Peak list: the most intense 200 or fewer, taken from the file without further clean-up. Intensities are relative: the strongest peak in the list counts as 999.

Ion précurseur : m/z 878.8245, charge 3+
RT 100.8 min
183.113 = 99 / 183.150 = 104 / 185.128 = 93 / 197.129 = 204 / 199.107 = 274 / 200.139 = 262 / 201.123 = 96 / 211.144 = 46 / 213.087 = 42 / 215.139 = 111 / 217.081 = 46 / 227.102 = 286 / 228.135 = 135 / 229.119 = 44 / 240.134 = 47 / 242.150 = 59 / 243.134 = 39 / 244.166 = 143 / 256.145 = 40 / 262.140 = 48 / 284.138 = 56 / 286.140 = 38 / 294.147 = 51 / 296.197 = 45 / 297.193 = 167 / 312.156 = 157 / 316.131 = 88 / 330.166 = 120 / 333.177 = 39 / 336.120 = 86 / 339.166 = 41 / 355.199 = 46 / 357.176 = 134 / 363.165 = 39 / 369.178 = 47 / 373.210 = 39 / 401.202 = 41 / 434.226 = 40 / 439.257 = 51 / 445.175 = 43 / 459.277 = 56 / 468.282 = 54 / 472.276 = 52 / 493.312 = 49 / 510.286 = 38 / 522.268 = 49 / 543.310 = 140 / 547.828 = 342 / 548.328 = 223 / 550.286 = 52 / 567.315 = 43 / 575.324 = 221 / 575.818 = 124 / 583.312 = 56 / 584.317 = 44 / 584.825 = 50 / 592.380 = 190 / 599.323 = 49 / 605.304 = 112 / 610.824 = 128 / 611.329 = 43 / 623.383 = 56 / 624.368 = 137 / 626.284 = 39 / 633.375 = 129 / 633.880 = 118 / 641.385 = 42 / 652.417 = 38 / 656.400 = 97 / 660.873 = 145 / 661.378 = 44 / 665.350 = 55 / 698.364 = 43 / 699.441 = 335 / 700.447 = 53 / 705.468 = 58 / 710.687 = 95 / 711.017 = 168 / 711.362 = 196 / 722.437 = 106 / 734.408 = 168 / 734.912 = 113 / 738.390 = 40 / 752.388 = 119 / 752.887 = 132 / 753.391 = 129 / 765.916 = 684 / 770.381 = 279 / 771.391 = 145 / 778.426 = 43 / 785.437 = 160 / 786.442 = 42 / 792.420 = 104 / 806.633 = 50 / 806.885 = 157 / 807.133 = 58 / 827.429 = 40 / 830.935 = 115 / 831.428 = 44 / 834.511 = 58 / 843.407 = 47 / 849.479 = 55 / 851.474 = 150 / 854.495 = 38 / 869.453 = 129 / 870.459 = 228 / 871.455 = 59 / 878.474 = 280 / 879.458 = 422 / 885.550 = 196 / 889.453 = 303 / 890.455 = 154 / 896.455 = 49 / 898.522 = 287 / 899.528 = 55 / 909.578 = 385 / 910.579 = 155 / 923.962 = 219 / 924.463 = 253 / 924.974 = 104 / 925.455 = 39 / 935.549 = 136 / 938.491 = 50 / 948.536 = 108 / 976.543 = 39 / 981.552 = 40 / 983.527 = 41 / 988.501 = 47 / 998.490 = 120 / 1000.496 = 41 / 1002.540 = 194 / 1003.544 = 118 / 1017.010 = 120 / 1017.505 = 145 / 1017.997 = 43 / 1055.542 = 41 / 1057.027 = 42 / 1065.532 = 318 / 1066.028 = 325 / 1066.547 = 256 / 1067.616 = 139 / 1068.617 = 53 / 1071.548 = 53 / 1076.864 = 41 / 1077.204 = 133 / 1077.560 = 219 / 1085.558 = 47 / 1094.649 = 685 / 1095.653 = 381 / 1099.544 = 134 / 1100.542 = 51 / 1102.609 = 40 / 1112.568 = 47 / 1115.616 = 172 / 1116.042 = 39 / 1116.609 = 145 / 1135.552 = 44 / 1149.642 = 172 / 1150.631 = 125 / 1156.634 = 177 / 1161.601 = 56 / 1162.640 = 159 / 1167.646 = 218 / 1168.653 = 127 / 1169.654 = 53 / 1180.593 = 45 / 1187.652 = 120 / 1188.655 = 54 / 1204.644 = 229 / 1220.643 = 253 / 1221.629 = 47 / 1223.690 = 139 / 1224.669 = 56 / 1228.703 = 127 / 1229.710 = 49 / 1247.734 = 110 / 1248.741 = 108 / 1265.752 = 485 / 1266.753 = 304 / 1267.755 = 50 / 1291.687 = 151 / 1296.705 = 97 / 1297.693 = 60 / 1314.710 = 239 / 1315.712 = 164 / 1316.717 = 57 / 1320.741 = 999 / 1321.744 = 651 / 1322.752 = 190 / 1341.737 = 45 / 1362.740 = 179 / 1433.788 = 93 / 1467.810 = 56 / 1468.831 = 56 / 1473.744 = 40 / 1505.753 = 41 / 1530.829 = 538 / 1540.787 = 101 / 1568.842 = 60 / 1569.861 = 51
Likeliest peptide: PAKPVVLETMTFPEPVIEIAVEPK (confidence 90%)
Modifications: none
Monoisotopic mass: 2633.4390 Da
Protein: Elongation factor G (fusA, A1B023)
Residues: 408-431
Order not fixed by the main ion series: P1-K3, P4-V5, P15-V16, P23-K24
Assigned peaks: 244.17 y2 | 296.20 PVV internal | 297.19 b3 | 355.20 y3-H2O | 373.21 y3 | 439.26 EPVI internal | 459.28 b9-H2O^2+ | 468.28 b9^2+ | 472.28 y4 | 493.31 b5 | 543.31 y5 | 547.83 y10^2+ | 548.33 y10^2+ iso1 | 575.32 b11-H2O^2+ | 575.82 b11-NH3^2+ | 592.38 b6 | 656.40 y6 | 660.87 y12^2+ | 661.38 y12^2+ iso1 | 665.35 PEPVIE internal | 705.47 b7 | 734.41 y13^2+ | 734.91 y13^2+ iso1 | 785.44 y7 | 786.44 y7 iso1 | 834.51 b8 | 898.52 y8 | 899.53 y8 iso1 | 935.55 b9 | 1094.65 y10 | 1095.65 y10 iso1 | 1149.64 b11-H2O | 1167.65 b11 | 1168.65 b11 iso1 | 1169.65 b11 iso2 | 1187.65 b22-NH3^2+ | 1223.69 y11 | 1224.67 y22-H2O^2+ | 1296.71 b12-H2O | 1314.71 b12 | 1315.71 b12 iso1 | 1316.72 b12 iso2 | 1320.74 y12 | 1321.74 y12 iso1 | 1322.75 y12 iso2 | 1467.81 y13 | 1540.79 b14 | 1568.84 y14

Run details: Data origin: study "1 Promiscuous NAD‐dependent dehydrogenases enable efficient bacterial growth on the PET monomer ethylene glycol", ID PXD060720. The sample was taken from Paracoccus denitrificans SD1. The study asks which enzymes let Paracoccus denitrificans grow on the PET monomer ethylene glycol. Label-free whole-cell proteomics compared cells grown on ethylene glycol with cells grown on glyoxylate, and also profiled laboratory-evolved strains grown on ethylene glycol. Experimental condition: material: cells. Protease for the digest: trypsin. The measurements used Orbitrap Exploris 480 as the mass spectrometer and HCD for fragmentation.